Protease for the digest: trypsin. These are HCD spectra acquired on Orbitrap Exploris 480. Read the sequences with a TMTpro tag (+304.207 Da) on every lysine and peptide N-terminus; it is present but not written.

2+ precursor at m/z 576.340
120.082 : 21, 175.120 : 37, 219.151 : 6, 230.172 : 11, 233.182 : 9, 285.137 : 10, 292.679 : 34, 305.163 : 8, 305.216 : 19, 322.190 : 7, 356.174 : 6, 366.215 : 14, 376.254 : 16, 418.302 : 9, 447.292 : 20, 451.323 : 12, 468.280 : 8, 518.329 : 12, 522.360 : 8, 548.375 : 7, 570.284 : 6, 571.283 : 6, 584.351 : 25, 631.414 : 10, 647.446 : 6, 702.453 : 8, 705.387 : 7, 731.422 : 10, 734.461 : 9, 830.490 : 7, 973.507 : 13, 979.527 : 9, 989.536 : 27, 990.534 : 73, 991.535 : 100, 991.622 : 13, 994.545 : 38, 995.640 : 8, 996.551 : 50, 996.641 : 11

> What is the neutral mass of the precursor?
Take the m/z, subtract 1.00728, multiply what remains by 2, and you get 1150.665 Da.

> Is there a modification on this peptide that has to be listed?
No modification to report.

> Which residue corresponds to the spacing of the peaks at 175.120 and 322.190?
A residue mass of 147.068, that of phenylalanine (F), matches the observed gap of 147.070.

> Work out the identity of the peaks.
120.082 imm F, 175.120 y1, 305.163 y2-NH3, 305.216 tag ion, 322.190 y2, 356.174 int. AHF, 366.215 b4^2, 376.254 b1, 447.292 b2, 584.351 b3, 705.387 y5, 731.422 b4, 830.490 b5

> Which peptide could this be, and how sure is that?
AAHFVFR
Reliability: almost certain

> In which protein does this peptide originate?
Neural cell adhesion molecule 1 (Ncam1, P13595), residues 685 to 691.

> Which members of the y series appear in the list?
y1, y2 and y5.

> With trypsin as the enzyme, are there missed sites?
None were missed.